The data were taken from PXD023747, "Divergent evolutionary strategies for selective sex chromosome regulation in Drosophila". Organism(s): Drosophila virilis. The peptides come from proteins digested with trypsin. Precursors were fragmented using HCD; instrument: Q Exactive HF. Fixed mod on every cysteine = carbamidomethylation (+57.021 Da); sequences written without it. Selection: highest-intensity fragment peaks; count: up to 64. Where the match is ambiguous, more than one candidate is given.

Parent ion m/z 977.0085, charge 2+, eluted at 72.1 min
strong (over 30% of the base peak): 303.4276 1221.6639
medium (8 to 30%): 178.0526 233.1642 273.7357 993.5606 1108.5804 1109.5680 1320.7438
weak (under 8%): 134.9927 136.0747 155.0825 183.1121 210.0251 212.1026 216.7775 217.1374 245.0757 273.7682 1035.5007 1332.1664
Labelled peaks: 1221.6639 is y10; 1108.5804 is y9; 233.1642 is a2; 993.5606 is y8; 1320.7438 is y11
Assignment: IFENEVLDMFELGIKR
Estimated confidence: probable, 90%
Next best: none
PTMs: none
Calculated monoisotopic mass: 1952.0077 Da
Stretches of unproven order: I1-E5, M9-R16